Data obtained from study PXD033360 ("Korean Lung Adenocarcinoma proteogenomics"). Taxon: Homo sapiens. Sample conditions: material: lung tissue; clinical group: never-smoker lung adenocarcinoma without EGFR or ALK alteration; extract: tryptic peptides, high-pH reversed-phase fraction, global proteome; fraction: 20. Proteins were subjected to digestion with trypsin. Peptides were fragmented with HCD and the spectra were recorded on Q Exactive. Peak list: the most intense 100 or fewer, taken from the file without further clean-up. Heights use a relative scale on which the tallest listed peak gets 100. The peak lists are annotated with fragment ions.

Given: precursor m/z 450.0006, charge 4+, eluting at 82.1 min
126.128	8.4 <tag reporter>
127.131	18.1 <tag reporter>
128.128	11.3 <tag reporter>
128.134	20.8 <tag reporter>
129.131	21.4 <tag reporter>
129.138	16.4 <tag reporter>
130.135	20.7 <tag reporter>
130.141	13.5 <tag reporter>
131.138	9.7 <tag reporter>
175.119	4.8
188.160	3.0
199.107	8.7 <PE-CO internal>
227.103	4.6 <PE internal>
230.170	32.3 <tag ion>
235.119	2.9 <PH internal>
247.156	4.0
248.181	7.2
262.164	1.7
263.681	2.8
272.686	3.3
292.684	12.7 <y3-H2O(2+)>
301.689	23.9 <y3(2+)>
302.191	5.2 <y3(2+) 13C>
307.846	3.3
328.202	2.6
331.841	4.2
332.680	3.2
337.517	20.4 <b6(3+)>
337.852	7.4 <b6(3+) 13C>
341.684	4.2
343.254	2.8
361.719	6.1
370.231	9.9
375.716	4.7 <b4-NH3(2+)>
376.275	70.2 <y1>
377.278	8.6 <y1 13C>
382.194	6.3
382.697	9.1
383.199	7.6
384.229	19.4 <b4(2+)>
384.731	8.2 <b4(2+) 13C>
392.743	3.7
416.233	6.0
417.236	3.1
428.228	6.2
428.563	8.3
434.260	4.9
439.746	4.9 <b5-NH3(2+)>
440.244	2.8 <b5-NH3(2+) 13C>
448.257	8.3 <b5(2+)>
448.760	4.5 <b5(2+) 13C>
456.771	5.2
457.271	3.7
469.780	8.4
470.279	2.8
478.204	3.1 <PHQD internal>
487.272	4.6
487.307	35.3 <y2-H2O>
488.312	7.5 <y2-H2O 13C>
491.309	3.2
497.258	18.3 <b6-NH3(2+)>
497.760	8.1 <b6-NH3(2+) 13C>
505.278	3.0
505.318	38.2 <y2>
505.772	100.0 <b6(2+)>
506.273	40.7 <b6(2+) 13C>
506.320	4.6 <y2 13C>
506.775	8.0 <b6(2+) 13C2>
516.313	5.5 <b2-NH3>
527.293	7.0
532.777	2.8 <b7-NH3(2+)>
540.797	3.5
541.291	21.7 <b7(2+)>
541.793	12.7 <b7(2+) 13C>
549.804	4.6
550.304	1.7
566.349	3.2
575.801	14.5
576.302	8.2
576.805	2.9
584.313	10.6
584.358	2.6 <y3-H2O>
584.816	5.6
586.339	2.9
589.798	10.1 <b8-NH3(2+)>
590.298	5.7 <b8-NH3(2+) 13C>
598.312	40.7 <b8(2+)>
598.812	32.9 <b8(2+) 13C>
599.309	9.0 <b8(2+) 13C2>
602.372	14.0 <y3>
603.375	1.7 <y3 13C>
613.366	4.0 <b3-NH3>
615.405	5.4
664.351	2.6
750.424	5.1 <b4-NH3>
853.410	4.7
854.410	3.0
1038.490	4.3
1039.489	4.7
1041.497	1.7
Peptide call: (+229.16)-FRPHQDANPEK(+229.16) - 99%
PTMs: a TMT 6/10/11-plex tag on the N-terminus and a TMT 6/10/11-plex tag on K11
Molecular formula: C74[13C]8H127N21[15N]2O22
Calculated mass: 1795.9735 Da
Precursor mass error: -0.1 ppm
Matched intensity: 77%
Backbone bonds with an ion: 7 of 10
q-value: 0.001
Order taken from the database: F1-H4